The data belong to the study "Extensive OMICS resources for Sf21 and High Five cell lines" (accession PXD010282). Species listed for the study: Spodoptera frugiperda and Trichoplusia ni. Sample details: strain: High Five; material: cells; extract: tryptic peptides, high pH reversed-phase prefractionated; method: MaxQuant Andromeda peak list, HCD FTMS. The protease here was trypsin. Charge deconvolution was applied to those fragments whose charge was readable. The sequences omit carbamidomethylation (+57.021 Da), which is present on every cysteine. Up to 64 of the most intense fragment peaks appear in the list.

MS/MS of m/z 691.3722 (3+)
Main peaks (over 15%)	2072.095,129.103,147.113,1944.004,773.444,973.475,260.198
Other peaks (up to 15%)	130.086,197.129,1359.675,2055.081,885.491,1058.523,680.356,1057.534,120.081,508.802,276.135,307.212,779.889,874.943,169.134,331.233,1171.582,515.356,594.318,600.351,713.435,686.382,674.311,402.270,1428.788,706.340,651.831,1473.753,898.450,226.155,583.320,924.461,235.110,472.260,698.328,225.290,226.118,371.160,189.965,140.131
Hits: {"KPVFQLGN[+0.9840]GDNKEEIAALK": "99%"}
Elemental formula: C92H150N24O30; Monoisotopic mass: 2071.0950 Da; Intensity explained: 77%; Bonds covered: 14 of 18; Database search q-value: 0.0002; From protein: ubiquitinyl hydrolase 1 (LOC113503194, A0A7E5WL47); Protein positions: 358-376; Precursor neutral mass: 2071.095 Da; Order taken from the database: V3-Q5, G9-D10
Identified fragments: y1 147.113, y2 260.198, y3 331.233, y4 402.270, y5 515.356, y7 773.444, y11++ 594.318, y12++ 651.831, y13 1359.675, y18 1944.004, b2 226.155, b5 600.351, b6 713.435, b8 885.491, b10 1057.534, b11 1171.582, y1-H2O 129.103, y1-NH3 130.086, b3-H2O 307.212, b5-NH3 583.320, b13-NH3++ 706.340, b17-NH3++ 898.450, precursor 2072.095, int PV-CO 169.134, int PV 197.129, int FQ 276.135, int PVFQ 472.260, imm. F 120.081